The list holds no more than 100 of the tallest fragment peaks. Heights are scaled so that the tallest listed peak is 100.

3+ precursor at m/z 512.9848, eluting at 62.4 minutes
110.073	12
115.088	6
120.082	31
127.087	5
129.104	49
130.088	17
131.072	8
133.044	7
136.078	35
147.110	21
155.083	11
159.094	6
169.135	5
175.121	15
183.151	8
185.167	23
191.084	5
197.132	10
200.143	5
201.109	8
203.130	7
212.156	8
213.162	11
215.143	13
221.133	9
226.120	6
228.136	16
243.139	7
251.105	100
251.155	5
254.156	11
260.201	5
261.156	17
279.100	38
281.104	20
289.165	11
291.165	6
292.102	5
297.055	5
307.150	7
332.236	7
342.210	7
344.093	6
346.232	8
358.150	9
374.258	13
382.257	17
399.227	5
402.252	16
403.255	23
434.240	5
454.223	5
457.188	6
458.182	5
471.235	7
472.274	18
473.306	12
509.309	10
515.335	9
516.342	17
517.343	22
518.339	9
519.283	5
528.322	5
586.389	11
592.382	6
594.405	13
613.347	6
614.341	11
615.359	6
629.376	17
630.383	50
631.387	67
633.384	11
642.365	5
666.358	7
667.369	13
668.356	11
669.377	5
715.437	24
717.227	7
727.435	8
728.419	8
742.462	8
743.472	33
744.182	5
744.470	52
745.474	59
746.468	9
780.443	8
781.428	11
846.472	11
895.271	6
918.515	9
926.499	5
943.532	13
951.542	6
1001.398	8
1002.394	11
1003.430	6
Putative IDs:
1. IVKPGVPMEIVLNK (prob. 99%)
Elemental formula: C71H125N17O18S; Calculated mass: 1535.9109 Da; Termini: one end was not made by the enzyme; Order not shown by the fragments: I1-V2, K3-V6, V11-L12
Peak annotations:
b12-NH3++ 630.38
y1-H2O+ 129.10
y6+ 715.44
a2+ 185.17
y1+ 147.11
y8++ 472.27
y1-NH3+ 130.09
y2+ 261.16
y8+ 943.53
b6+ 594.41
y4+ 473.31
y7+ 846.47
b2+ 213.16
y5+ 586.39
b7++ 346.23
b9+ 951.54
y8-NH3+ 926.50

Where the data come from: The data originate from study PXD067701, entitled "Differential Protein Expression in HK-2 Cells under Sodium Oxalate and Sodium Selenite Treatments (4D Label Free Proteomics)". Species of origin: Homo sapiens. Experimental condition: strain: HK-2; material: cells; treatment: sodium oxalate. Proteolytic enzyme: trypsin. MS/MS on Q Exactive, fragmentation by HCD.